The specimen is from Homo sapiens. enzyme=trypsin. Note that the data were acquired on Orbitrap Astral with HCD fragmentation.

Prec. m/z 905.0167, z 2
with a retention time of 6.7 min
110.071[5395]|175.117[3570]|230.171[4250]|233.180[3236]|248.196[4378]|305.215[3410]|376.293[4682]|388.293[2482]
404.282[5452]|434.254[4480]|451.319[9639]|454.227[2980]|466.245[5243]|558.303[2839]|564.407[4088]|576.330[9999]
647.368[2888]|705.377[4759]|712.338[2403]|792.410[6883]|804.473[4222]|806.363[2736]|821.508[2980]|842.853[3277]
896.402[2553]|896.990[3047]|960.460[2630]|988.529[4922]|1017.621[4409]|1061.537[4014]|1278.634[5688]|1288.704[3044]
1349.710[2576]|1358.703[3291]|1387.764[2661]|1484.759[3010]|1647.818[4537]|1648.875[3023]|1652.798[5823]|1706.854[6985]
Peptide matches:
* [TMTpro]-VGN[Deamidated]ESPVQELK[TMTpro] - 98%
Share of listed intensity explained: 44%; Bonds covered: 7 of 10; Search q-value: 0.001; From protein: WD repeat-containing protein 44 (WDR44, Q5JSH3); Residues: 46-56; Precursor neutral mass: 1808.019 Da
Explained peaks: 451.32: y1 | 564.41: y2 | 821.51: y4 | 1017.62: y6 | 404.28: b1 | 576.33: b3 | 705.38: b4 | 792.41: b5 | 988.53: b7 | 1358.70: b10 | 804.47: y4-NH3 | 1387.76: y10-H2O | 376.29: a1 | 454.23: int(PVQE) | 305.22: intact tag